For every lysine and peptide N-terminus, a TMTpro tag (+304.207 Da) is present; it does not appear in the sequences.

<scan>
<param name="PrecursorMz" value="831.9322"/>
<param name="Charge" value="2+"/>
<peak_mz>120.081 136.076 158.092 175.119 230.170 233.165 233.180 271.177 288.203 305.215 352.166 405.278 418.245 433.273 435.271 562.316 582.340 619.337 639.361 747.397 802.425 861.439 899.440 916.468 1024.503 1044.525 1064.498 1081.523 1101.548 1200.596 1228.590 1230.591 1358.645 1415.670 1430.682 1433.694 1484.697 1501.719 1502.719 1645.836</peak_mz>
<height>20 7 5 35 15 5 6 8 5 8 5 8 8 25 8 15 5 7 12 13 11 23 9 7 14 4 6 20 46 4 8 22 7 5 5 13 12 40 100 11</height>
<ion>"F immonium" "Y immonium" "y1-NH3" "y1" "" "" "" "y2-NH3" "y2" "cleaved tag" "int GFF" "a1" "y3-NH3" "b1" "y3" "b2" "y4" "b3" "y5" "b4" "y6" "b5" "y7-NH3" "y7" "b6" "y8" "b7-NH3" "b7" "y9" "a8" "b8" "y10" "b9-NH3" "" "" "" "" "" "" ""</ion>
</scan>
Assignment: QEGQNYGFFLR (99%)
Modifications: only the fixed ones
Precursor mass error: +0.7 ppm
Cleavages seen: 10 of 10

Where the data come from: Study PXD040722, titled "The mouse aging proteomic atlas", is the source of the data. The sample material stems from Mus musculus. Proteomic atlas of aging across eight mouse tissues (aorta, brain, heart, kidney, liver, lung, gastrocnemius muscle, abdominal skin) from male mice aged 6, 15, 24 and 30 months, with 4 biological replicates per age. Whole-tissue lysates and, for five tissues, a low-soluble protein-enriched fraction were analysed with TMT16plex labelling, so each multiplexed run combines all ages. Experimental condition: strain: C57BL/6J; genotype: wild type; mixed in run: ages 6, 15, 24 and 30 months. The enzyme used for digestion was trypsin. The measurements were made on Orbitrap Fusion Lumos.